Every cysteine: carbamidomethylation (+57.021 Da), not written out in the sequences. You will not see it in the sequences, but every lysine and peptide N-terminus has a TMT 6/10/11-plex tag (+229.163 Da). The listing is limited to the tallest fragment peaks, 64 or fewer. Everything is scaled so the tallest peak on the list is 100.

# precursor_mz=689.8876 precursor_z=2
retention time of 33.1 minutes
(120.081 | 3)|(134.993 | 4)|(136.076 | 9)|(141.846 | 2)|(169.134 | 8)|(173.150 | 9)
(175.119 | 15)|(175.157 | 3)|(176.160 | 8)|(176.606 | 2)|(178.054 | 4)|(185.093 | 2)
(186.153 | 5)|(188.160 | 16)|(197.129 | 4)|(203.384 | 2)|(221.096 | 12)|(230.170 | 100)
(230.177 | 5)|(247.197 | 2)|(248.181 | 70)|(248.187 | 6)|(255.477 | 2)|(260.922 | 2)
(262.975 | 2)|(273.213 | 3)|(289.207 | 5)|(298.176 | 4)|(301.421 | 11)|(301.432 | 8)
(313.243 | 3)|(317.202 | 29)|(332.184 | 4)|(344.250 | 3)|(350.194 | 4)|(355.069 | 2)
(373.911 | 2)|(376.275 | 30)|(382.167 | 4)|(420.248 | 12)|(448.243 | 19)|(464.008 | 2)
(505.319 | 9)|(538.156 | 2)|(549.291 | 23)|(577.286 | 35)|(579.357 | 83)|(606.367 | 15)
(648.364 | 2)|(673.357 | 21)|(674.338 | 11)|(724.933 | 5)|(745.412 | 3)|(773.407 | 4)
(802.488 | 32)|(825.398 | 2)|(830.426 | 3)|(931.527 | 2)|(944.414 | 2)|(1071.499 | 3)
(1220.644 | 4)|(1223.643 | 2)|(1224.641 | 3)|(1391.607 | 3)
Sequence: SMEPVTEK
How sure: 99%
Mods: only the fixed ones
Chemical formula: C54[13C]8H105N11[15N]2O19S
Calculated mass: 1377.7579 Da
Share of listed intensity explained: 47%
Bond coverage: 7 of 7
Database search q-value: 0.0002
Source protein: Conserved oligomeric Golgi complex subunit 8 (Cog8, Q9JJA2)
Taxon: Mus musculus
Precursor neutral mass: 1377.761 Da
Stretches of unproven order: none
Fragment annotation: cleaved tag (230.170) | b3 (577.286) | y5 (802.488) | y1 (376.275) | b1 (317.202) | a3 (549.291) | b2 (448.243) | y3 (606.367) | a2 (420.248) | b4 (674.338) | y2 (505.319) | a1 (289.207) | b5 (773.407) | PVT internal (298.176) | a5 (745.412) | y6 (931.527)

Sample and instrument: Taxon: Mus musculus. Recorded for this sample: run type: fraction series; material: hippocampus; time: 12 months of age; extract: RIPA-insoluble fraction (8 M urea, 2% SDS); tmt mix: wild type and N40K transgenic; fraction: 36. enzyme=trypsin. Acquisition details: instrument Q Exactive HF, fragmentation HCD.